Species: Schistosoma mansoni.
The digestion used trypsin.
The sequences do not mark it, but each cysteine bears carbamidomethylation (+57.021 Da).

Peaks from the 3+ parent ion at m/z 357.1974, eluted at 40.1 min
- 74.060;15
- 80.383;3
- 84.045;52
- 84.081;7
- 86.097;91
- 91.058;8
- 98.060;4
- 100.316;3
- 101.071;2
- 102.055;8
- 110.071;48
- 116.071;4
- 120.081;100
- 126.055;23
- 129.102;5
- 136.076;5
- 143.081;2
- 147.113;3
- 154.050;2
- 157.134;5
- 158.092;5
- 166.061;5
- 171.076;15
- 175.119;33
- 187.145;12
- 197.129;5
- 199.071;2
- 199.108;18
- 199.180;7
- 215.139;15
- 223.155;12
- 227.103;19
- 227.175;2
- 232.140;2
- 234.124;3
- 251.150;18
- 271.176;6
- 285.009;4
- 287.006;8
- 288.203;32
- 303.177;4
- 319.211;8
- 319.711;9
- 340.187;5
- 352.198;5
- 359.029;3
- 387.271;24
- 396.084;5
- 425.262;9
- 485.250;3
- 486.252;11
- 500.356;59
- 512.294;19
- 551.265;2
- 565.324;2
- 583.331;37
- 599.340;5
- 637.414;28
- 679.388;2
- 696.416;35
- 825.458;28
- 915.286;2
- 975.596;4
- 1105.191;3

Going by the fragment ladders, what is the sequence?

The precursor's neutral mass is 1068.570 Da, given m/z 357.1974 and charge 3+.

Reading from the C-terminal end, the y series starts at water plus a proton (19.018):
y1 175.119: +156.101 = R
y2 288.203: +113.084 = L/I
y3 425.262: +137.059 = H
y4 512.294: +87.032 = S
y5 583.331: +71.037 = A
y6 696.416: +113.085 = L/I
y7 825.458: +129.042 = E
Subtracting the last y ion from MH+: 244.12 = a mass that would fit F + P, or L/I + M

From these steps alone: [244.12 Da]ELASHLR. L = Leu or Ile.

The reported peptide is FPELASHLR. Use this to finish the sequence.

Gap 244.12 -> FP (244.121)
Calculated mass 1068.572 Da; observed 1068.570 Da.

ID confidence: confident, 99%
Explained peaks: 120.081 imm(F); 86.097 imm(L/I); 84.045 imm(E-H2O); 110.071 imm(H); 583.331 y5; 696.416 y6; 175.119 y1; 288.203 y2; 825.458 y7; 227.103 int PE; 512.294 y4; 251.150 int HL; 199.108 int PE-CO; 223.155 int HL-CO; 425.262 y3; 102.055 imm(E); 271.176 y2-NH3; 340.187 int PEL; 158.092 y1-NH3; 679.388 y6-NH3; 565.324 y5-H2O